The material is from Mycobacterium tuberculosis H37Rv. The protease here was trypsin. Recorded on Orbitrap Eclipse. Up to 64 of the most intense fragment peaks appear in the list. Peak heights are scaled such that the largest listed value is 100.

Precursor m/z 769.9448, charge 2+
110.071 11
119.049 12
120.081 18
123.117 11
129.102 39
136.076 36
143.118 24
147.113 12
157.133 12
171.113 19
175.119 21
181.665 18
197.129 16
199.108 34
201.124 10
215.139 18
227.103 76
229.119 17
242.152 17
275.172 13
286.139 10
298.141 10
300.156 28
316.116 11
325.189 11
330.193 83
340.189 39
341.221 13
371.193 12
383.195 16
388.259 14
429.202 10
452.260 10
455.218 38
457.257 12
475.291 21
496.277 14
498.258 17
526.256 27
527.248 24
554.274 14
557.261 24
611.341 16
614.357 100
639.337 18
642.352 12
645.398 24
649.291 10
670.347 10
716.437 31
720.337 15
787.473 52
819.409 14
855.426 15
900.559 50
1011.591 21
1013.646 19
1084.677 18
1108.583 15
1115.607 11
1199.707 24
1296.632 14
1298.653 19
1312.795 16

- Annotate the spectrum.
  y1 147.113 | y4 475.291 | y6 645.398 | y7 716.437 | y8 787.473 | y9 900.559 | y10 1013.646 | y11 1084.677 | y12 1199.707 | y13 1312.795 | b2 227.103 | b3 340.189 | b4 455.218 | b5 526.256 | b6 639.337 | y1-H2O 129.102 | a2 199.108 | a5 498.258 | a6 611.341 | internal AGI 242.152 | internal IDA 300.156 | internal EIDA 429.202

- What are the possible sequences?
  PEIDALLAAGITQVK
Posterior probability: 99%

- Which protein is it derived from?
  DNA-directed RNA polymerase subunit beta' (rpoC, P9WGY7), residues 947 to 961.

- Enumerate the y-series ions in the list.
  y1, y4, y6, y7, y8, y9, y10, y11, y12 and y13.

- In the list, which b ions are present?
  b2, b3, b4, b5 and b6.